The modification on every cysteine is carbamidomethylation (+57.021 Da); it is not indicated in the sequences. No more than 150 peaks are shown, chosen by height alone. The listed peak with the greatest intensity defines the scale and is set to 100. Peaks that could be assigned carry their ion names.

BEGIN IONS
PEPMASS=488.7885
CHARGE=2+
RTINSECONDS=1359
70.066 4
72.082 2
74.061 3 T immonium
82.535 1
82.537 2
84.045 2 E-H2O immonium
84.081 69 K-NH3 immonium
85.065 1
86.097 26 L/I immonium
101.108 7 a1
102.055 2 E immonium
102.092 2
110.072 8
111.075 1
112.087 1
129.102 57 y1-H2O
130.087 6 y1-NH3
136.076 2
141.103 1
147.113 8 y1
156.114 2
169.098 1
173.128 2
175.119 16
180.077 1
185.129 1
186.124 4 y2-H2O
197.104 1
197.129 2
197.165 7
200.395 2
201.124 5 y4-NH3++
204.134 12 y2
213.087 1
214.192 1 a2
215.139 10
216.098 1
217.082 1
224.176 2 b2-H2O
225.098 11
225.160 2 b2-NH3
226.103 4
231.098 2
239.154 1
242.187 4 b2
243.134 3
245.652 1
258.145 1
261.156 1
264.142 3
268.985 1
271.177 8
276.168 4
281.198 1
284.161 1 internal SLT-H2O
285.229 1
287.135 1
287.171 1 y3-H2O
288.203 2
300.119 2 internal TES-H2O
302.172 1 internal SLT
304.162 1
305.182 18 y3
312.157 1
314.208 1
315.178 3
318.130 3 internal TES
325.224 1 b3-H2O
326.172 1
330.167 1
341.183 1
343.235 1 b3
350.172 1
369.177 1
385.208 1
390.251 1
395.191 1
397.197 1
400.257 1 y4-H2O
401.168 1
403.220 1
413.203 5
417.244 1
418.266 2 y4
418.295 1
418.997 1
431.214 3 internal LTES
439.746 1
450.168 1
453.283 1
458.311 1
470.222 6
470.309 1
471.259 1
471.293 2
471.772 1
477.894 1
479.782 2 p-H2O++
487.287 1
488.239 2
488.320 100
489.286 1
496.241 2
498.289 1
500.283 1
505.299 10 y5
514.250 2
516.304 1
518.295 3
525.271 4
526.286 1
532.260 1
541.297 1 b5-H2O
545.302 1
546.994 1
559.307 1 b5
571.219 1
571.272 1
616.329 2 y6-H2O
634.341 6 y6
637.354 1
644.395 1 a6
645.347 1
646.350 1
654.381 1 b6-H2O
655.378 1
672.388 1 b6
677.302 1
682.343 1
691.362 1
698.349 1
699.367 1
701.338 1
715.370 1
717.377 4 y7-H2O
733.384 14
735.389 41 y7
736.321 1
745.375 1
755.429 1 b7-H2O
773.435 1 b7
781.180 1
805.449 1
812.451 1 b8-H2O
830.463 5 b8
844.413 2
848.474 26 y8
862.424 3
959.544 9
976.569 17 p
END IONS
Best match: KLTESLTGK - 0.99
PTMs: none | Elemental formula: C42H77N11O15 | Precursor mass error: +2.4 ppm | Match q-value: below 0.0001 | Source protein: HEAT repeat domain-containing protein (FUT82_07410, A0A0B7GYE4) | Precursor neutral mass: 975.562 Da
Likely co-fragmented peptide: LESQTIER/2 at m/z 488.26, with 175.119: y1, 243.134: b2, 304.162: y2, 330.167: b3, 417.244: y3, 518.295: y4, 646.350: y5, 733.384: y6, 862.424: y7

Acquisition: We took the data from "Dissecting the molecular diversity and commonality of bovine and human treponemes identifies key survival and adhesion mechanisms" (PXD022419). Sample details: organism: Treponema phagedenis; material: cell pellet. Cleavage enzyme: trypsin. Which instrument? Q Exactive.